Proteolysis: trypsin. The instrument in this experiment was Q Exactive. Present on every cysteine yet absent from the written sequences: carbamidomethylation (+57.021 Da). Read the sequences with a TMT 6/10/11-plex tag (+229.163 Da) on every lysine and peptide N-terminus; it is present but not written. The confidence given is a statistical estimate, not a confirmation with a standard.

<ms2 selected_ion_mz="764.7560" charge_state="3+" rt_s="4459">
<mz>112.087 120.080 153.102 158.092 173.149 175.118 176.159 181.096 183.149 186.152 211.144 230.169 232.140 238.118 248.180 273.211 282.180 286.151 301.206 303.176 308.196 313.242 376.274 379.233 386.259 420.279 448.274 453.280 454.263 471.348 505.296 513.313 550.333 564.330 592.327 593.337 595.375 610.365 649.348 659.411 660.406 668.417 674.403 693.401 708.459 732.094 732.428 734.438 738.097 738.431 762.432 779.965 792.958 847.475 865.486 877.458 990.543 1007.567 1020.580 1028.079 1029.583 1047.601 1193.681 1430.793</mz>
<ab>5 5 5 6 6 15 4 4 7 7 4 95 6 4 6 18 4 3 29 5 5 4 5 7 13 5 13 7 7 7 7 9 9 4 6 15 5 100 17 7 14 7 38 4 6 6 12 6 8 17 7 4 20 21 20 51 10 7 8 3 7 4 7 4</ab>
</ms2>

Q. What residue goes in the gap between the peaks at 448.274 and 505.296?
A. The gap comes to 57.022. The residue that fits is glycine (G), residue mass 57.021.

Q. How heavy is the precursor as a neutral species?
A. M = (m/z − 1.00728) × 3 = 2291.246 Da.

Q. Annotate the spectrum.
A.
| m/z | ion |
|---|---|
| 175.118 | y1 |
| 232.140 | y2 |
| 303.176 | y3 |
| 513.313 | y5 |
| 610.365 | y6 |
| 301.206 | b1 |
| 448.274 | b2 |
| 505.296 | b3 |
| 592.327 | b4 |
| 649.348 | b5 |
| 762.432 | b6 |
| 877.458 | b7 |
| 990.543 | b8 |
| 674.403 | b9++ |
| 158.092 | y1-NH3 |
| 286.151 | y3-NH3 |
| 593.337 | y6-NH3 |
| 693.401 | y7-H3PO4 |
| 847.475 | y9-H3PO4 |
| 659.411 | y11-H3PO4++ |
| 792.958 | b12-H3PO4++ |
| 273.211 | a1 |
| 420.279 | a2 |
| 564.330 | a4 |
| 734.438 | a6 |
| 732.094 | prec-H3PO4+++ |
| 183.149 | int. PI-CO |
| 211.144 | int. PI |
| 282.180 | int. PIA |
| 308.196 | int. PPI |
| 379.233 | int. PPIA |
| 471.348 | int. IK |
| 112.087 | imm R-NH3 |
| 120.080 | imm F |
| 230.169 | intact tag |
| 732.428 | prec-H3PO4+++ M+1 |

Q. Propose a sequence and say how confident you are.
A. {"AFGSGIDIKPGT[Phospho]PPIAGR": "very strong"}